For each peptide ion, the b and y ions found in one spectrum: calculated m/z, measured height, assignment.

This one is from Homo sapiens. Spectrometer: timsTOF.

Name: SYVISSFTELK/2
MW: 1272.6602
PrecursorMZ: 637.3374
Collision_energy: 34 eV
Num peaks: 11
251.103 23 b_2
350.171 25 b_3
463.255 32 b_4
490.287 11 y_4
550.287 24 b_5
637.319 31 b_6
637.356 18 y_5
724.388 20 y_6
811.420 100 y_7
924.504 72 y_8
1023.572 40 y_9

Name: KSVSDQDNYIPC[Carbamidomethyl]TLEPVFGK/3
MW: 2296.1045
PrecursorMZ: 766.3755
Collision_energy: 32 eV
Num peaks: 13
519.230 100 b_9 2+
547.324 24 y_5
574.294 81 y_10 2+
575.772 56 b_10 2+
630.836 62 y_11 2+
760.347 27 b_7
874.390 83 b_8
890.498 69 y_8
1037.453 34 b_9
1041.496 44 y_18 2+
1047.496 47 b_18 2+
1147.582 43 y_10
1150.537 42 b_10

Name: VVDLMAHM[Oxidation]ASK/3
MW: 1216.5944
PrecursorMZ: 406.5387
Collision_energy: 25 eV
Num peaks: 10
305.182 54 y_3
452.217 35 y_4
452.723 100 y_8 2+
510.236 30 y_9 2+
589.276 30 y_5
660.313 36 y_6
791.354 56 y_7
904.438 33 y_8
913.427 32 b_8
1019.465 37 y_9

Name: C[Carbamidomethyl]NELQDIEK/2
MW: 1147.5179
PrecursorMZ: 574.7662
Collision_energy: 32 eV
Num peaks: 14
275.081 63 b_2
276.155 42 y_2
389.239 81 y_3
404.123 69 b_3
504.266 64 y_4
517.208 47 b_4
632.325 95 y_5
645.266 40 b_5
745.409 100 y_6
760.293 45 b_6
873.377 89 b_7
874.452 72 y_7
988.495 50 y_8
1002.420 46 b_8

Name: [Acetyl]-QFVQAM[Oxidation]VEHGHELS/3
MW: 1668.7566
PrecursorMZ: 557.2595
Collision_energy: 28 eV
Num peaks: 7
348.177 100 y_3
616.309 65 b_5
679.316 83 y_6
726.322 68 b_12 2+
808.358 57 y_7
862.413 73 b_7
991.455 45 b_8

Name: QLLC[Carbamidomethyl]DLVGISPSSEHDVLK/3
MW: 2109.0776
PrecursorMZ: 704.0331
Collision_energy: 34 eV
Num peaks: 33
242.150 22 b_2
260.197 24 y_2
355.234 41 b_3
359.265 16 y_3
414.217 14 y_7 2+
457.733 37 y_8 2+
474.292 15 y_4
506.259 100 y_9 2+
515.265 27 b_4
549.775 51 y_10 2+
606.317 22 y_11 2+
611.351 16 y_5
630.292 21 b_5
634.828 18 y_12 2+
684.362 39 y_13 2+
740.394 33 y_6
740.904 10 y_14 2+
743.376 26 b_6
798.417 15 y_15 2+
827.426 15 y_7
842.444 16 b_7
878.433 15 y_16 2+
899.466 27 b_8
914.458 15 y_8
934.975 33 y_17 2+
991.517 16 y_18 2+
1011.511 50 y_9
1012.550 13 b_9
1098.543 40 y_10
1099.582 12 b_10
1211.627 17 y_11
1268.648 9 y_12
1367.717 12 y_13

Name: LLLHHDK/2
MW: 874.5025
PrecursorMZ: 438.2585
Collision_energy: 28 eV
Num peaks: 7
227.175 56 b_2
399.199 100 y_3
536.258 24 y_4
614.377 19 b_5
649.342 81 y_5
729.404 40 b_6
762.426 40 y_6

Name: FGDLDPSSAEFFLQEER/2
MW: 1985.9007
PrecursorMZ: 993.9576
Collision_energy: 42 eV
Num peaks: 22
304.162 18 y_2
320.124 41 b_3
433.204 21 y_3
433.208 36 b_4
548.235 100 b_5
561.263 29 y_4
674.347 36 y_5
732.320 35 b_7
819.352 22 b_8
821.415 30 y_6
890.389 22 b_9
968.484 19 y_7
1019.432 9 b_10
1097.526 12 y_8
1166.500 11 b_11
1168.563 29 y_9
1255.595 15 y_10
1342.627 8 y_11
1426.652 16 b_13
1439.680 12 y_12
1554.707 9 y_13
1667.791 19 y_14

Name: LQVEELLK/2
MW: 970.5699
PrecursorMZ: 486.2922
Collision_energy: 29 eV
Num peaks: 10
242.150 28 b_2
260.197 24 y_2
373.281 15 y_3
470.261 18 b_4
502.324 25 y_4
599.304 7 b_5
631.366 39 y_5
712.388 9 b_6
730.435 100 y_6
858.493 13 y_7

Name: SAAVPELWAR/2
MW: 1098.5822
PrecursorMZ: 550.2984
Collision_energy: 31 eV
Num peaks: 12
230.114 40 b_3
329.182 27 b_4
426.235 11 b_5
432.235 14 y_3
545.319 24 y_4
555.277 6 b_6
668.361 13 b_7
674.362 16 y_5
771.415 100 y_6
854.441 15 b_8
870.483 32 y_7
941.520 16 y_8